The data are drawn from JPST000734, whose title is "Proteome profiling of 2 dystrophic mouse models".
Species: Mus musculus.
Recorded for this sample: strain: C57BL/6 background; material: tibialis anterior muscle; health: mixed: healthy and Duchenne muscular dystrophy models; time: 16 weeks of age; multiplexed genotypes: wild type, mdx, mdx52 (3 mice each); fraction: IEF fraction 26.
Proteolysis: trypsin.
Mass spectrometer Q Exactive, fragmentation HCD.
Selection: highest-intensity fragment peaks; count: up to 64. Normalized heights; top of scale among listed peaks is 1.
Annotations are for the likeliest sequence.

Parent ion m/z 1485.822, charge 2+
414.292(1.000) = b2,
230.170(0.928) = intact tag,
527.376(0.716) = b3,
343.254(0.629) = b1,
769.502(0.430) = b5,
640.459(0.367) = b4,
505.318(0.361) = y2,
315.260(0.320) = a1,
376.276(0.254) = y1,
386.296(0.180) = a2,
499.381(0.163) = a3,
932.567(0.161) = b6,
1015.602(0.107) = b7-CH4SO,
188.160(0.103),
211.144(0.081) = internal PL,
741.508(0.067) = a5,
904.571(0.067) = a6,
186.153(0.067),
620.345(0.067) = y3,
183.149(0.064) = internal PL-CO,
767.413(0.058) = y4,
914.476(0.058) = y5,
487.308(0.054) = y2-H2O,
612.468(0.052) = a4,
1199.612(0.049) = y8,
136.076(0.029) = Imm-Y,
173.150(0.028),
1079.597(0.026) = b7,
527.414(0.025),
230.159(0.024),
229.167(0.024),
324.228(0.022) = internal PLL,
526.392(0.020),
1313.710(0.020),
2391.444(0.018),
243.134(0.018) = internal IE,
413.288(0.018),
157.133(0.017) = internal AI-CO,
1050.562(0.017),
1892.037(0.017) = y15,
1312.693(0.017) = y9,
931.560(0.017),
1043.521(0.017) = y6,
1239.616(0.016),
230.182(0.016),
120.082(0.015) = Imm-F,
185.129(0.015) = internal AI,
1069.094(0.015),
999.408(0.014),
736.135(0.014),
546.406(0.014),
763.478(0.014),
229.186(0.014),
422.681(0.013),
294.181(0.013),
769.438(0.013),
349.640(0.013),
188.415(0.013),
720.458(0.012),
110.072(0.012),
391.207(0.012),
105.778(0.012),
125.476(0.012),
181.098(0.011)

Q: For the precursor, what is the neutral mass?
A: The expression (m/z − 1.00728) × 2 evaluates to 2969.629 Da.

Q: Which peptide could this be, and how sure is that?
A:
1) (+229.16)-LAIIEYM(+15.99)PLLAGQLGVEFFDEK(+229.16), probability 99%

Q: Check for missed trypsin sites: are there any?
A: It has none.

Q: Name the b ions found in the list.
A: b1, b2, b3, b4, b5, b6 and b7.

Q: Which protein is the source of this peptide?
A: Serine/threonine-protein phosphatase 2A 65 kDa regulatory subunit A alpha isoform (Ppp2r1a, Q76MZ3), residues 421 to 442; the same sequence is also encoded elsewhere (other genes: 1).

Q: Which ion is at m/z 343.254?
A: m/z 343.254: b1, the first residue (L), charge 1+.